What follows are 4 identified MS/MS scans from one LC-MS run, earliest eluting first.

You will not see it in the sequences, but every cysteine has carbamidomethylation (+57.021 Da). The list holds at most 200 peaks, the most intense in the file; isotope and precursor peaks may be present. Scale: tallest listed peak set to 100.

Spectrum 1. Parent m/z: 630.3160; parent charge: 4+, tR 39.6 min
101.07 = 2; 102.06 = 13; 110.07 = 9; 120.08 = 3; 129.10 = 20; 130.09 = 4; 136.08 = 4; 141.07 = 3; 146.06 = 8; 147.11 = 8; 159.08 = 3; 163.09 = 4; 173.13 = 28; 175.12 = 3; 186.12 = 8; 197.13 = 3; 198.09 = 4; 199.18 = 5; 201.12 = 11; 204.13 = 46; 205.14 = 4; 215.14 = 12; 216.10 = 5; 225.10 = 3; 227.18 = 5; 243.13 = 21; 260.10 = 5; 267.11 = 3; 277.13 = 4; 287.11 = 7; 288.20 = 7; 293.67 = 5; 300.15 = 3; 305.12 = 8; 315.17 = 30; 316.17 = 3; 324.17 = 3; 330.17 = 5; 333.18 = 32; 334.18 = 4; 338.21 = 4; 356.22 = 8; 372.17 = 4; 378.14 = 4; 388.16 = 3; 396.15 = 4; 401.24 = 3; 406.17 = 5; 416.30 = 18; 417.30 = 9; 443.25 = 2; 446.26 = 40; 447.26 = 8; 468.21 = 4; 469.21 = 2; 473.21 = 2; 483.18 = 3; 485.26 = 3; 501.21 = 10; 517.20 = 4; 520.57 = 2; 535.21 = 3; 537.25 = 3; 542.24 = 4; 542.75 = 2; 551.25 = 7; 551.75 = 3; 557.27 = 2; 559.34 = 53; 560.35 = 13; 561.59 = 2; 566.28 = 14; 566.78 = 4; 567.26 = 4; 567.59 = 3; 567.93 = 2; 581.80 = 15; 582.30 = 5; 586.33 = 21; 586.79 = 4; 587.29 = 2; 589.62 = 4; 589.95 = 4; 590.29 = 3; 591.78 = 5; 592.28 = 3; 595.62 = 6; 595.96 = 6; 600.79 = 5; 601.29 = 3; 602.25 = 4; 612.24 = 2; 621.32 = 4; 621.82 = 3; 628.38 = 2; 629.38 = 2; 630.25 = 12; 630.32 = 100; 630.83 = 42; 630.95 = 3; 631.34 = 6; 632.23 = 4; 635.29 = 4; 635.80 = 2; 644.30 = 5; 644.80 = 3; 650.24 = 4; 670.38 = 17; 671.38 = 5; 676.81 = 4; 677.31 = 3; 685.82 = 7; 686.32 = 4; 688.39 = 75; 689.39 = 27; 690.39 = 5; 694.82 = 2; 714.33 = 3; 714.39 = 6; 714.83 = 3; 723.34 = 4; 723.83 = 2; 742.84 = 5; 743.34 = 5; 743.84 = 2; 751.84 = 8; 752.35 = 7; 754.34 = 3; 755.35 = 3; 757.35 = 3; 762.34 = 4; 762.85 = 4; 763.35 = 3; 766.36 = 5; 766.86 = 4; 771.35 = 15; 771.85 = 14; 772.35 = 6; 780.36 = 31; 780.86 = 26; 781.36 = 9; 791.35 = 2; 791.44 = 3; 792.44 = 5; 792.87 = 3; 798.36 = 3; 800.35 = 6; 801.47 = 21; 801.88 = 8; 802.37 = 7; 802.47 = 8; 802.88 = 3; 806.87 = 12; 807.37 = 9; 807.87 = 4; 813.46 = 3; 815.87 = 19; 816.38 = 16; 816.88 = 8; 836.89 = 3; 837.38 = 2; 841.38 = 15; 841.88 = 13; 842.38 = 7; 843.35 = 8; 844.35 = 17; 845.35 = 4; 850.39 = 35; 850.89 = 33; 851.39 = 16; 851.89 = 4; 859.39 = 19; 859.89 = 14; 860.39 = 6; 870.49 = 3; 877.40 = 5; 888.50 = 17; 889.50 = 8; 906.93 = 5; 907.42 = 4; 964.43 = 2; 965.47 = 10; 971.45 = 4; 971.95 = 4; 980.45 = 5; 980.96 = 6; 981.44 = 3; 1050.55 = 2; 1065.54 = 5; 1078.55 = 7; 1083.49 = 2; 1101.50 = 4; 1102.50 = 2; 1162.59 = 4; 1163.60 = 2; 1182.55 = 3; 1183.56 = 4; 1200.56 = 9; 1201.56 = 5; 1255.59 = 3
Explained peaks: 102.06 imm. E | 110.07 imm. H | 129.10 y1-H2O | 130.09 y1-NH3 | 141.07 internal-TG-H2O | 147.11 y1 | 159.08 internal-TG | 163.09 a1 | 173.13 internal-SL-CO | 186.12 y2-H2O | 198.09 internal-NT-H2O | 199.18 internal-LL-CO | 201.12 internal-SL | 204.13 y2 | 205.14 y2 iso1 | 215.14 internal-LE-CO | 216.10 internal-NT | 225.10 internal-SH | 227.18 internal-LL | 243.13 internal-LE | 277.13 a2 | 287.11 b2-H2O | 300.15 internal-LEG | 305.12 b2 | 315.17 y3-H2O | 316.17 y3-H2O iso1 | 324.17 internal-VSH | 330.17 internal-SLE | 333.18 y3 | 334.18 y3 iso1 | 338.21 internal-LEL-H2O | 356.22 internal-LEL | 388.16 b3-H2O | 401.24 y7++ | 406.17 b3 | 443.25 internal-SLEL | 446.26 y4 | 447.26 y4 iso1 | 485.26 internal-ELLE | 517.20 b4-H2O | 520.57 b15+++ | 535.21 b4 | 542.24 b9-H2O++ | 542.75 b9-H2O++ iso1 | 551.25 b9++ | 551.75 b9++ iso1 | 559.34 y5 | 560.35 y5 iso1 | 591.78 b10-H2O++ | 592.28 b10-H2O++ iso1 | 600.79 b10++ | 601.29 b10++ iso1 | 632.23 b5-H2O | 635.29 b11-H2O++ | 635.80 b11-H2O++ iso1 | 644.30 b11++ | 644.80 b11++ iso1 | 650.24 b5 | 670.38 y6-H2O | 671.38 y6-H2O iso1 | 685.82 b12-H2O++ | 686.32 b12-H2O++ iso1 | 688.39 y6 | 689.39 y6 iso1 | 690.39 y6 iso2 | 694.82 b12++ | 714.33 b13-H2O++ | 714.83 b13-H2O++ iso1 | 723.34 b13++ | 723.83 b13++ iso1 | 742.84 b14-H2O++ | 743.34 b14-H2O++ iso1 | 743.84 b14-H2O++ iso2 | 751.84 b14++ | 752.35 b14++ iso1 | 771.35 b15-H2O++ | 771.85 b15-H2O++ iso1 | 772.35 b15-H2O++ iso2 | 780.36 b15++ | 780.86 b15++ iso1 | 781.36 b15++ iso2 | 801.47 y7 | 802.47 y7 iso1 | 806.87 b16-H2O++ | 807.37 b16-H2O++ iso1 | 807.87 b16-H2O++ iso2 | 815.87 b16++ | 816.38 b16++ iso1 | 816.88 b16++ iso2 | 850.39 b17-H2O++ | 850.89 b17-H2O++ iso1 | 851.39 b17-H2O++ iso2 | 851.89 b17-H2O++ iso3 | 859.39 b17++ | 859.89 b17++ iso1 | 860.39 b17++ iso2 | 870.49 y8-H2O | 877.40 b7 | 888.50 y8 | 889.50 y8 iso1 | 906.93 b18-H2O++ | 907.42 b18-H2O++ iso1 | 964.43 b8 | 971.45 b19-H2O++ | 971.95 b19-H2O++ iso1 | 980.45 b19++ | 980.96 b19++ iso1 | 1083.49 b9-H2O | 1101.50 b9 | 1102.50 b9 iso1 | 1182.55 b10-H2O | 1183.56 b10-H2O iso1 | 1200.56 b10 | 1201.56 b10 iso1
Ranking:
#1 W[+3.9949]NTEDKVSHVSTGGGASLELLEGK [high, 85%]
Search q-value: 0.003
Order taken from the database: W1-N2, K6-V7

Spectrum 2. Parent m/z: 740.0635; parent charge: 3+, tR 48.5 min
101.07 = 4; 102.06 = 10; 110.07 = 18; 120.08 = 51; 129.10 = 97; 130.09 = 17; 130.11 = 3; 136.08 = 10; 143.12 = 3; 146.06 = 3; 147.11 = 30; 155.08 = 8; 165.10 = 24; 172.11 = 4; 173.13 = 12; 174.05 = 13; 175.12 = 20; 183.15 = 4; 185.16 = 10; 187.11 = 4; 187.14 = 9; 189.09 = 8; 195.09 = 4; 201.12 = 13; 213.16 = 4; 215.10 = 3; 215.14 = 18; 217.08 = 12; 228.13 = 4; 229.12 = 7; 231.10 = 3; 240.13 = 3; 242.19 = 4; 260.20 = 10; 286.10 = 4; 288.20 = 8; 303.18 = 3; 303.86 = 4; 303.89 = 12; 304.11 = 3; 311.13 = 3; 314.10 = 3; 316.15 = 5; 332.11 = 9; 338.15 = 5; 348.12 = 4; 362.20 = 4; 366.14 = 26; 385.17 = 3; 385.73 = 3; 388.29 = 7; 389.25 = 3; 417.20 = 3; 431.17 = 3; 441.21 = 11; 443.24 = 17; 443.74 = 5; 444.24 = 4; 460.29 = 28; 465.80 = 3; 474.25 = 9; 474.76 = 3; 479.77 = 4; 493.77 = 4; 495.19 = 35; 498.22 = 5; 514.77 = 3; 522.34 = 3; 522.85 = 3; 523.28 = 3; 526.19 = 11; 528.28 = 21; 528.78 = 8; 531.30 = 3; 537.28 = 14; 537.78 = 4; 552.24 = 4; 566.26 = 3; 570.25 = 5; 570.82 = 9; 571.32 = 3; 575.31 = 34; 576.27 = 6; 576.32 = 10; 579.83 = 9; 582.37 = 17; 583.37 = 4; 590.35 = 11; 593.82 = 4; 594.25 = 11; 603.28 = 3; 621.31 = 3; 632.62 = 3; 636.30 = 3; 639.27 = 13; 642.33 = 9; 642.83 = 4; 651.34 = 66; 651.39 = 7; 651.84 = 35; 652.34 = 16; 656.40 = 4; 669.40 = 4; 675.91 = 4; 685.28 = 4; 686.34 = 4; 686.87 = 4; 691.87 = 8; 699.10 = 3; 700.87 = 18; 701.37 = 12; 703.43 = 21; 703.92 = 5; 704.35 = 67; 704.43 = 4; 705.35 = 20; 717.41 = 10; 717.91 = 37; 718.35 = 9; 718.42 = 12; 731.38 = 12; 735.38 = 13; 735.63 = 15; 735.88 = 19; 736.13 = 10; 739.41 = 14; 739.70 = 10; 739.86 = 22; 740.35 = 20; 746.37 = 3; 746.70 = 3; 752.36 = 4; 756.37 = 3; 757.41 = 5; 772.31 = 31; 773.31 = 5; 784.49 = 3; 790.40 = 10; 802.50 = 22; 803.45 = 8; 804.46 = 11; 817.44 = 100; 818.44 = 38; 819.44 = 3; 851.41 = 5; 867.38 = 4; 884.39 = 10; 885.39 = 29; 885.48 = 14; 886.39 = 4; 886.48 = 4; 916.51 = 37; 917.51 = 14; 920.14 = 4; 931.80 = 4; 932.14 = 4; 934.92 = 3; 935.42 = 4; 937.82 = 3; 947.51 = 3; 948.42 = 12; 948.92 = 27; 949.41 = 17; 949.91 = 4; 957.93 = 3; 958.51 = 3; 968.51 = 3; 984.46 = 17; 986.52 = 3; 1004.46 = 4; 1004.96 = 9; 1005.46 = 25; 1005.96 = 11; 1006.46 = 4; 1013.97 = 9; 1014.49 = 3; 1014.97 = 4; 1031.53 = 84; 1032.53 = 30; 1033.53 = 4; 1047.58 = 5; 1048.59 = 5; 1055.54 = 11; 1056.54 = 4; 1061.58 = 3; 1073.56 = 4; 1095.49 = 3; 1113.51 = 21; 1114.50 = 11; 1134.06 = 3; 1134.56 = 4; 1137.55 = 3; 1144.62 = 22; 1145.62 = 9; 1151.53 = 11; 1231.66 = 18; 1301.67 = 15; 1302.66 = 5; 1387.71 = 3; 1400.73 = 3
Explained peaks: 102.06 imm. E | 175.12 y1 | 286.10 internal-STD-H2O | 288.20 y2 | 304.11 internal-STD | 316.15 internal-SLD | 385.73 b7++ | 389.25 y3 | 417.20 internal-ISTD | 443.24 b8++ | 443.74 b8++ iso1 | 444.24 b8++ iso2 | 460.29 y4 | 493.77 b9++ | 528.28 b10-H2O++ | 528.78 b10-H2O++ iso1 | 537.28 b10++ | 537.78 b10++ iso1 | 575.31 y5 | 576.32 y5 iso1 | 582.37 b5 | 583.37 b5 iso1 | 593.82 b11++ | 642.33 b12-H2O++ | 642.83 b12-H2O++ iso1 | 651.34 b12++ | 651.39 b6-H2O | 651.84 b12++ iso1 | 652.34 b12++ iso2 | 669.40 b6 | 686.34 y6-H2O | 691.87 b13-H2O++ | 700.87 b13++ | 701.37 b13++ iso1 | 704.35 y6 | 705.35 y6 iso1 | 757.41 b14++ | 817.44 y7 | 818.44 y7 iso1 | 819.44 y7 iso2 | 885.48 b8 | 886.48 b8 iso1 | 916.51 y8 | 917.51 y8 iso1 | 968.51 b9-H2O | 986.52 b9 | 1031.53 y9 | 1032.53 y9 iso1 | 1033.53 y9 iso2 | 1055.54 b10-H2O | 1056.54 b10-H2O iso1 | 1073.56 b10 | 1144.62 y10 | 1145.62 y10 iso1 | 1231.66 y11 | 1301.67 b12 | 1302.66 b12 iso1 | 1400.73 b13
Ranking:
#1 KRSPISTDTSLDVLEDATLR via the M+1 peak [very high, 99%]
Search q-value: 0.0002
Organism: Homo sapiens
Order taken from the database: K1-I5

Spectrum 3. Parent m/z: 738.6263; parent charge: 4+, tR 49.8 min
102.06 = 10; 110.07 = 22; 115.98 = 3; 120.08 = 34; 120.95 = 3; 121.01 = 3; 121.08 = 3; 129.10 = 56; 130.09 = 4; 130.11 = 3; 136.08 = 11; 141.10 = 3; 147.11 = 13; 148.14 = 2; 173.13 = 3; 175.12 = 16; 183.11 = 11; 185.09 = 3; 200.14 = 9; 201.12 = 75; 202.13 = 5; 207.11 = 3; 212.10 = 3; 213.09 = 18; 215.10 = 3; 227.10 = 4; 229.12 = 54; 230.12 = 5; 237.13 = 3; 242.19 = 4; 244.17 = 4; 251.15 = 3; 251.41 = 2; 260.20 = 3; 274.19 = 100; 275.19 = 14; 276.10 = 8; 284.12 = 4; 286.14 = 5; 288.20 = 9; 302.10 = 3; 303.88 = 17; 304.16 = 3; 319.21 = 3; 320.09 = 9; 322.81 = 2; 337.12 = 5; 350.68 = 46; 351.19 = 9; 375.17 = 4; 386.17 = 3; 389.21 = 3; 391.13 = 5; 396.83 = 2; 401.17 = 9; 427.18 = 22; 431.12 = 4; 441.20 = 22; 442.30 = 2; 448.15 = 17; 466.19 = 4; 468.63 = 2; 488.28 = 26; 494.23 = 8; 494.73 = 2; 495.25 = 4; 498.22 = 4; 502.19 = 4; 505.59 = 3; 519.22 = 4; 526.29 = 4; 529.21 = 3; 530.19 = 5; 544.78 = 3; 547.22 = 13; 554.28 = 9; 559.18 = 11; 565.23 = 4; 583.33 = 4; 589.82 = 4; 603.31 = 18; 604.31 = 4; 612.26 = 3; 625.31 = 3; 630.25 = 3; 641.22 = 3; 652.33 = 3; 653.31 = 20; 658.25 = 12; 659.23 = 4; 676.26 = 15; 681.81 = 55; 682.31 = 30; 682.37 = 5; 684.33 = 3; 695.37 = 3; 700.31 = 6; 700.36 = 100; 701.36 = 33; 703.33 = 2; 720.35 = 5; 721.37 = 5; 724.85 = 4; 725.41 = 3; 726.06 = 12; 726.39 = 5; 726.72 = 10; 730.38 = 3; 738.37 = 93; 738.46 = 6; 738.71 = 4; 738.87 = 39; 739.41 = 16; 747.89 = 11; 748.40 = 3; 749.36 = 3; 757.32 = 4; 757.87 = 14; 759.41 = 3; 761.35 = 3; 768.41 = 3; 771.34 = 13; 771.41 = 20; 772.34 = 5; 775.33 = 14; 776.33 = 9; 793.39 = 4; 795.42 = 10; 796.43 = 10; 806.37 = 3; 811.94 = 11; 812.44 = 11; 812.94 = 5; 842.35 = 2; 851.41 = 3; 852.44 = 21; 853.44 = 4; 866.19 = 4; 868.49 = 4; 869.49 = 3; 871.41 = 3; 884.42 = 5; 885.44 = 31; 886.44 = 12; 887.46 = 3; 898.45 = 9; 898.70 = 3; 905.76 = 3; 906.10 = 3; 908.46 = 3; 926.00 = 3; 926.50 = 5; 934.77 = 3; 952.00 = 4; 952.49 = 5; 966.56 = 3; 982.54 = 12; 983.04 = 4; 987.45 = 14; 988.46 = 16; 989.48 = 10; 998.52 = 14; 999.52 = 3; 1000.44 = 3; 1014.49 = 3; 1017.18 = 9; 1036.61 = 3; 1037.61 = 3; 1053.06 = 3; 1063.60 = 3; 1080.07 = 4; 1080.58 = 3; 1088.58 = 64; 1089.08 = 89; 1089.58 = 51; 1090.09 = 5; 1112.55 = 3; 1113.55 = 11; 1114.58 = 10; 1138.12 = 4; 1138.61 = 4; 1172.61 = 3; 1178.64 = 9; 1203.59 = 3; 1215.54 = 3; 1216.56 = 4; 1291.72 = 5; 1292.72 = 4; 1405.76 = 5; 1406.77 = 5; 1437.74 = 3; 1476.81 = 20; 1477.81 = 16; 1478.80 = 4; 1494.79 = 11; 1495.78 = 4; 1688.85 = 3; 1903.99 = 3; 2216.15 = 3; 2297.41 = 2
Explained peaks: 102.06 imm. E | 175.12 y1 | 185.09 internal-PD-CO | 201.12 a2 | 202.13 a2 iso1 | 213.09 internal-PD | 215.10 internal-VD | 229.12 b2 | 230.12 b2 iso1 | 242.19 internal-IK | 274.19 y2 | 275.19 y2 iso1 | 276.10 internal-M[+15.9949]Q | 284.12 internal-APD | 286.14 b3 | 302.10 internal-EGD | 320.09 internal-GDM[+15.9949] | 350.68 y6++ | 351.19 y6++ iso1 | 375.17 internal-M[+15.9949]QV | 389.21 y3 | 391.13 internal-DM[+15.9949]Q | 401.17 b4 | 427.18 internal-PDVD | 441.20 internal-PDLD | 448.15 internal-GDM[+15.9949]Q | 488.28 y4 | 530.19 b5-H2O | 554.28 internal-PDLDI | 603.31 y5 | 604.31 y5 iso1 | 612.26 b6-CH4SO | 658.25 b6-H2O | 659.23 b6-NH3 | 676.26 b6 | 700.36 y6 | 701.36 y6 iso1 | 726.06 y20+++ | 726.39 y20+++ iso1 | 726.72 y20+++ iso2 | 738.37 p++++ | 747.89 y14++ | 748.40 y14++ iso1 | 757.32 b7-H2O | 775.33 b7 | 776.33 b7 iso1 | 811.94 y15++ | 812.44 y15++ iso1 | 812.94 y15++ iso2 | 868.49 y16++ | 885.44 y8 | 886.44 y8 iso1 | 926.00 y17++ | 926.50 y17++ iso1 | 982.54 y18++ | 983.04 y18++ iso1 | 998.52 y9 | 999.52 y9 iso1 | 1080.07 y20-NH3++ | 1080.58 y20-NH3++ iso1 | 1088.58 y20++ | 1089.08 y20++ iso1 | 1089.58 y20++ iso2 | 1090.09 y20++ iso3 | 1113.55 y10 | 1138.12 y21++ | 1138.61 y21++ iso1 | 1494.79 y14 | 1495.78 y14 iso1
Ranking:
#1 VEGDM[+15.9949]QVPDLDIKGPKVDINAPDVDVR via the M+1 peak [very high, 99%]
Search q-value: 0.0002
Organism: Homo sapiens
Order taken from the database: V1-E2, M5-Q6, P8-D9, G14-V17, N20-A21

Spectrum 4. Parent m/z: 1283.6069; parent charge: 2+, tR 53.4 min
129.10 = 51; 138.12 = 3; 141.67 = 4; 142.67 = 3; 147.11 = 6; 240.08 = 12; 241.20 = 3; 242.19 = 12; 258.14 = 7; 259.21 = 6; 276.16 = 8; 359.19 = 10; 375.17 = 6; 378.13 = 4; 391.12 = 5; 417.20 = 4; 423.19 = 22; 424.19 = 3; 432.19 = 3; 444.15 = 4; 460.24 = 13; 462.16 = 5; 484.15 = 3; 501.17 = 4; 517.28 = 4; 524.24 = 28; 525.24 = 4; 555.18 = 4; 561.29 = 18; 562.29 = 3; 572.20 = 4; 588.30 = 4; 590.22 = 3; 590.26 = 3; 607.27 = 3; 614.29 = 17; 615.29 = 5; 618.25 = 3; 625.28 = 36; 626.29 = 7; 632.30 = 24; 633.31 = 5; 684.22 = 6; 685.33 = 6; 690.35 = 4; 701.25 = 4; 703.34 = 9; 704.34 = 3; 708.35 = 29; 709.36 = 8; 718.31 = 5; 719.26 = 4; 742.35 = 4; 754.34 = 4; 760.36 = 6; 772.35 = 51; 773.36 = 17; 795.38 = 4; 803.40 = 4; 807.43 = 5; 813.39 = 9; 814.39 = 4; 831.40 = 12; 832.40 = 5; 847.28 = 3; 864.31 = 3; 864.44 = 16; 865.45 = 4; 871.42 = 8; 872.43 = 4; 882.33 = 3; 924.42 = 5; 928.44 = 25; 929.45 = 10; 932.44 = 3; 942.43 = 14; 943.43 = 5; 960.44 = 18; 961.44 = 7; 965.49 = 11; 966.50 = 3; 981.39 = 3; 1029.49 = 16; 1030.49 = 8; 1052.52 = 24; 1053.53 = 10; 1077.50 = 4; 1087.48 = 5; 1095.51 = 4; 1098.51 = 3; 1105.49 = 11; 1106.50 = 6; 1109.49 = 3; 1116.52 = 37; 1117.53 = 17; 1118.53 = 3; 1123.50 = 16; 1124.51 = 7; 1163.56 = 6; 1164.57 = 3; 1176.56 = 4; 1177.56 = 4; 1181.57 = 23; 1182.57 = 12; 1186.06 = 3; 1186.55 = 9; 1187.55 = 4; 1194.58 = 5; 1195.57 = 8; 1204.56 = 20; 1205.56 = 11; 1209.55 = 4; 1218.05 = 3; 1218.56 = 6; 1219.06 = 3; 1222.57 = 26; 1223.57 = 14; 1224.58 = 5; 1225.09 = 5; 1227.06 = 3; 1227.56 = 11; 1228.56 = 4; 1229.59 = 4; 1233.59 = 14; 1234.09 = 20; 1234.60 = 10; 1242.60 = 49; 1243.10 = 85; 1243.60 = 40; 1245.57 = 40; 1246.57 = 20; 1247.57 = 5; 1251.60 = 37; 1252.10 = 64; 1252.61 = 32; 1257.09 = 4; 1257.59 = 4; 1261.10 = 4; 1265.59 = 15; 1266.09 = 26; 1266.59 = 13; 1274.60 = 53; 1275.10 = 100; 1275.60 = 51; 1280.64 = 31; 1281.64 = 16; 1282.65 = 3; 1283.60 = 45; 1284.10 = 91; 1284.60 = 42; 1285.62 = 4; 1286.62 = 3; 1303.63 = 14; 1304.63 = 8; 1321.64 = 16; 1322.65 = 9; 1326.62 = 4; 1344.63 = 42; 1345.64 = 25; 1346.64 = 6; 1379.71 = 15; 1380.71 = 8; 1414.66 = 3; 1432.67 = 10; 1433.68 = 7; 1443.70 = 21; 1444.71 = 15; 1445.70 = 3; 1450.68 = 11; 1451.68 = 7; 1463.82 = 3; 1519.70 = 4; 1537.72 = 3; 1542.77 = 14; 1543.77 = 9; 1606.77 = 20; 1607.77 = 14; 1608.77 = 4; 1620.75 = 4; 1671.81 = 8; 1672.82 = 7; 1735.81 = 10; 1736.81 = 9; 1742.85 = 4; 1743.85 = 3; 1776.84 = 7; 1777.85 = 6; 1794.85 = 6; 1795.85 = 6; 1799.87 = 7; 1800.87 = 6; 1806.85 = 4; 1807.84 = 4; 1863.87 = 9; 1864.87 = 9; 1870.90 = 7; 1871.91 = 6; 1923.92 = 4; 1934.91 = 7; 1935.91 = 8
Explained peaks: 129.10 y1-H2O | 147.11 y1 | 242.19 b2 | 258.14 y2-H2O | 276.16 y2 | 359.19 y3-CH4SO | 378.13 internal-TM[+15.9949]E | 391.12 internal-W[+31.9898]GD | 417.20 internal-VEST | 423.19 y3 | 424.19 y3 iso1 | 460.24 y4-CH4SO | 462.16 internal-W[+31.9898]GDA | 517.28 b4 | 524.24 y4 | 525.24 y4 iso1 | 561.29 y5-CH4SO | 562.29 y5-CH4SO iso1 | 607.27 y5-H2O | 614.29 b5-H2O | 615.29 b5-H2O iso1 | 625.28 y5 | 626.29 y5 iso1 | 632.30 b5 | 633.31 b5 iso1 | 685.33 b6-H2O | 703.34 b6 | 704.34 b6 iso1 | 708.35 y6-CH4SO | 709.36 y6-CH4SO iso1 | 742.35 b7-H2O | 754.34 y6-H2O | 760.36 b7 | 772.35 y6 | 773.36 y6 iso1 | 803.40 a8 | 807.43 y7-CH4SO | 813.39 b8-H2O | 814.39 b8-H2O iso1 | 831.40 b8 | 832.40 b8 iso1 | 864.44 y8-CH4SO | 865.45 y8-CH4SO iso1 | 871.42 y7 | 872.43 y7 iso1 | 928.44 y8 | 929.45 y8 iso1 | 932.44 y17++ | 942.43 b9-H2O | 943.43 b9-H2O iso1 | 960.44 b9 | 961.44 b9 iso1 | 965.49 y9-CH4SO | 966.50 y9-CH4SO iso1 | 1029.49 y9 | 1030.49 y9 iso1 | 1052.52 y10-CH4SO | 1053.53 y10-CH4SO iso1 | 1095.51 a10 | 1098.51 y10-H2O | 1105.49 b10-H2O | 1106.50 b10-H2O iso1 | 1116.52 y10 | 1117.53 y10 iso1 | 1118.53 y10 iso2 | 1123.50 b10 | 1124.51 b10 iso1 | 1181.57 y11-CH4SO | 1182.57 y11-CH4SO iso1 | 1194.58 a11 | 1204.56 b11-H2O | 1205.56 b11-H2O iso1 | 1218.05 y22-H2O++ | 1218.56 y22-H2O++ iso1 | 1219.06 y22-H2O++ iso2 | 1222.57 b11 | 1223.57 b11 iso1 | 1224.58 b11 iso2 | 1227.06 y22++ | 1227.56 y11-H2O | 1228.56 y11-H2O iso1 | 1245.57 y11 | 1246.57 y11 iso1 | 1247.57 y11 iso2 | 1251.60 p-CH4SO++ | 1252.10 p-CH4SO++ iso1 | 1252.61 p-CH4SO++ iso2 | 1274.60 p-H2O++ | 1275.10 p-NH3++ | 1275.60 p-NH3++ iso1 | 1280.64 y12-CH4SO | 1281.64 y12-CH4SO iso1 | 1282.65 y12-CH4SO iso2 | 1283.60 p++ | 1284.10 p++ iso1 | 1284.60 p++ iso2 | 1303.63 b12-H2O | 1304.63 b12-H2O iso1 | 1321.64 b12 | 1322.65 b12 iso1 | 1326.62 y12-H2O | 1344.63 y12 | 1345.64 y12 iso1 | 1346.64 y12 iso2 | 1379.71 y13-CH4SO | 1380.71 y13-CH4SO iso1 | 1432.67 b13-H2O | 1433.68 b13-H2O iso1 | 1443.70 y13 | 1444.71 y13 iso1 | 1445.70 y13 iso2 | 1450.68 b13 | 1451.68 b13 iso1 | 1519.70 b14-H2O | 1537.72 b14 | 1542.77 y14-CH4SO | 1543.77 y14-CH4SO iso1 | 1606.77 y14 | 1607.77 y14 iso1 | 1608.77 y14 iso2 | 1620.75 b15-H2O | 1671.81 y15-CH4SO | 1672.82 y15-CH4SO iso1 | 1735.81 y15 | 1736.81 y15 iso1 | 1742.85 y16-CH4SO | 1743.85 y16-CH4SO iso1 | 1776.84 b17-H2O | 1777.85 b17-H2O iso1 | 1794.85 b17 | 1795.85 b17 iso1 | 1799.87 y17-CH4SO | 1800.87 y17-CH4SO iso1 | 1806.85 y16 | 1807.84 y16 iso1 | 1863.87 y17 | 1864.87 y17 iso1 | 1870.90 y18-CH4SO | 1871.91 y18-CH4SO iso1 | 1923.92 b18-H2O | 1934.91 y18 | 1935.91 y18 iso1
Ranking:
#1 IKW[+31.9898]GDAGAEYVVESTGVFTTM[+15.9949]EK [high, 85%]
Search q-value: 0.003
Organism: Homo sapiens
Order taken from the database: W3-G4

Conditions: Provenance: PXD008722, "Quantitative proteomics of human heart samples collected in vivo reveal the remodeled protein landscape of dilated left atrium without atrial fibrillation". Sample species: Homo sapiens. Conditions of this sample: material: right atrium biopsy; clinical group: mitral valve regurgitation; fraction: 12. Digestion enzyme: trypsin. MS/MS on Q Exactive, fragmentation by HCD.